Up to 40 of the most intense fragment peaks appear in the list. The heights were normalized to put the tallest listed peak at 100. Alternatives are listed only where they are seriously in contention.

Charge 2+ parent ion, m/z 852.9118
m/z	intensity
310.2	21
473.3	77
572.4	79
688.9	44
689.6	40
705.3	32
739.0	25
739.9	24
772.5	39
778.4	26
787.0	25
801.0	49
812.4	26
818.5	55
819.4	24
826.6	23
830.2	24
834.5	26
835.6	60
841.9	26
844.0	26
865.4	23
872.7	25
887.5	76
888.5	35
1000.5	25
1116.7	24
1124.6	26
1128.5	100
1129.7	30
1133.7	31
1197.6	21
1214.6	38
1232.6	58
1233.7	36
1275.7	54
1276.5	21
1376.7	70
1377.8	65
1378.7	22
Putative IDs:
* DNVTM[+15.9949]QIDTVVYYK (0.99)
Elemental formula: C75H117N17O26S
Calculated monoisotopic mass: 1703.8076 Da
Share of listed intensity explained: 64%
Cleavages seen: 9 of 13
Order taken from the database: D1-V3, T9-V10, Y13-K14
Explained peaks: 310.2 [y2], 473.3 [y3], 572.4 [y4], 688.9 [y11++], 705.3 [b6], 772.5 [y6], 818.5 [b7], 819.4 [b7 M+1], 844.0 [parent-H2O++], 887.5 [y7], 888.5 [y7 M+1], 1000.5 [y8], 1128.5 [y9], 1129.7 [y9 M+1], 1133.7 [b10], 1232.6 [b11], 1233.7 [b11 M+1], 1275.7 [y10], 1276.5 [y10 M+1], 1376.7 [y11], 1377.8 [y11 M+1]

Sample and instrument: The specimen is from Clostridioides difficile 050-P50-2011. Sample conditions: material: cells (cytoplasmic proteome); genotype: wild type; treatment: high iron; dose: 15 µM iron; time: exponential growth phase; medium: Clostridium difficile minimal medium (CDMM). Digest: trypsin. The measurements used LTQ Orbitrap Elite as the mass spectrometer and CID for fragmentation. MS2 resolution: low (0.5 m/z tolerance).